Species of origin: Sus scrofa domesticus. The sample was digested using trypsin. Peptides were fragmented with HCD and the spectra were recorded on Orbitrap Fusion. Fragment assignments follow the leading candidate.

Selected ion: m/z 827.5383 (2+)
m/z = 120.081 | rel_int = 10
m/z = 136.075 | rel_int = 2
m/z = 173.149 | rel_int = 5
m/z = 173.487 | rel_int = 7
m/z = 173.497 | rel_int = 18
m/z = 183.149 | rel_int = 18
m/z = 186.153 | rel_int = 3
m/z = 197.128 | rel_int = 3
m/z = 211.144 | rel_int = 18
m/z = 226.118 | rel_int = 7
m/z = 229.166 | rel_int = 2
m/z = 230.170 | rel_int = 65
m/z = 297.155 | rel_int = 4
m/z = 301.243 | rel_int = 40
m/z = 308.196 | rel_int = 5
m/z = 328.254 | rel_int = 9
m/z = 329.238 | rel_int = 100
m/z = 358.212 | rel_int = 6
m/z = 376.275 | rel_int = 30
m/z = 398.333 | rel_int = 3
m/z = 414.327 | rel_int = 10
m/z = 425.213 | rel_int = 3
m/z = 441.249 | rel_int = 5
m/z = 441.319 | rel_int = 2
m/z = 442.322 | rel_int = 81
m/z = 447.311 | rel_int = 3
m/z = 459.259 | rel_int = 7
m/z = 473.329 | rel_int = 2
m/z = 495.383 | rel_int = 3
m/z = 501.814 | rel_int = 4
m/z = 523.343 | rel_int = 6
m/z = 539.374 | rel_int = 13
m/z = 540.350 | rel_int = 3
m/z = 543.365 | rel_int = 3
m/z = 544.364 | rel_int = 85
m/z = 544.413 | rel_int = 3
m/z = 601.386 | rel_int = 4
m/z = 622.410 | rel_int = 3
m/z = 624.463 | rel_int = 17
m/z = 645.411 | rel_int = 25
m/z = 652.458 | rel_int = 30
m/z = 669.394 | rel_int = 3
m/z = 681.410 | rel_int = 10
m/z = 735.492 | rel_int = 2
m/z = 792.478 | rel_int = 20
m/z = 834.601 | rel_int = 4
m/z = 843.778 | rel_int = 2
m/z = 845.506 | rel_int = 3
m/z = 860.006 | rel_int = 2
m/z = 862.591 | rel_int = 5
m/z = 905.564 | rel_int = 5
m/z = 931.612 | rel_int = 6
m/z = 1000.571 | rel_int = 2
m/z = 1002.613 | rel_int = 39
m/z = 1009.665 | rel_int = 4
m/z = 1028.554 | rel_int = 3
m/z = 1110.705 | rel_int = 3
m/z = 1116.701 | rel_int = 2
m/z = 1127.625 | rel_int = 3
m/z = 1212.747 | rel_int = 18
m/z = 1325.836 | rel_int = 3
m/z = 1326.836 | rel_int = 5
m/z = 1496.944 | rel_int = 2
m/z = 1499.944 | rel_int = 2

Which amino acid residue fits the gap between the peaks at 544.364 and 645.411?
It works out to 101.047, which fits threonine (T) (residue mass 101.048).

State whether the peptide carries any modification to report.
Yes, this peptide has a TMT 6/10/11-plex tag on the N-terminus and a TMT 6/10/11-plex tag on K11.

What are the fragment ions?
120.081: imm F, 183.149: int LP-CO, 211.144: int LP, 230.170: whole tag, 301.243: a1, 308.196: int PLP, 329.238: b1, 358.212: int PIF, 376.275: y1, 414.327: a2, 442.322: b2, 447.311: y2, 459.259: int PIFT, 501.814: y7++, 539.374: b3, 544.364: y3, 624.463: a4, 645.411: y4, 652.458: b4, 669.394: int PLPIFT, 792.478: y5, 834.601: a6, 862.591: b6, 905.564: y6, 1002.613: y7, 1009.665: b7, 1110.705: b8, 1212.747: y9, 1325.836: y10, 1326.836: y10 iso1

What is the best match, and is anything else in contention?
  (tmt)-VLPLPIFTPAK(tmt) (confident, 99%)
Probably mixed in: (tmt)-APPSVFAEVPQAQPVLVFK(tmt), 3+, precursor 828.15. Ions: 523.343: y2, 622.410: y3, 681.410: b5, 735.492: y4, 931.612: y6, 1028.554: b8, 1127.625: b9